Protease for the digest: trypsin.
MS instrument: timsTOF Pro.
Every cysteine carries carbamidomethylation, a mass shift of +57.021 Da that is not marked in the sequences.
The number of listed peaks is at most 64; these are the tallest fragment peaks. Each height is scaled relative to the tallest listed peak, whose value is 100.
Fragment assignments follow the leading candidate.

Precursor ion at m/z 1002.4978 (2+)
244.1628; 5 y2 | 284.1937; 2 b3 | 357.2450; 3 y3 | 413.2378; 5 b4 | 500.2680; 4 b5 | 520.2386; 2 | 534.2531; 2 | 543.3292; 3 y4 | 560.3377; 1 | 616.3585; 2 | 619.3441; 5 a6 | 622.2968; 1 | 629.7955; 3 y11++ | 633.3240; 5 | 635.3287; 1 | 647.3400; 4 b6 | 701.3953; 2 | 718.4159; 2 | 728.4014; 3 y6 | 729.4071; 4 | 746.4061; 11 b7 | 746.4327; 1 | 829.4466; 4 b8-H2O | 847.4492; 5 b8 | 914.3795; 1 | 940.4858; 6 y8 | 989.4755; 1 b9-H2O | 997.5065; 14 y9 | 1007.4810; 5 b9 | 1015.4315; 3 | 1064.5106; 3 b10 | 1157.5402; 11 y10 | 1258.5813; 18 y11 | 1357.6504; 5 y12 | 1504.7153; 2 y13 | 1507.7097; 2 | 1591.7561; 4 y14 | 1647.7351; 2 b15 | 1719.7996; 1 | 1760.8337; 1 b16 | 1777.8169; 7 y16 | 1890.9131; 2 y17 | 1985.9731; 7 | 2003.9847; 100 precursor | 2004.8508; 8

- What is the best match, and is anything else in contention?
  LIGESFVTCGPDGQWIPK, 99%

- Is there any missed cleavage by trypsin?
  No missed sites.

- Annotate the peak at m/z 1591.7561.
  You are looking at y14 at m/z 1591.7561, which corresponds to the last 14 residues (SFVTCGPDGQWIPK), charge 1+.

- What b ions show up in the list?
  b3, b4, b5, b6, b7, b8, b9, b10, b15 and b16.

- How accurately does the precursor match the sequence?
  Calculated m/z: 1002.4984; error: -0.6 ppm.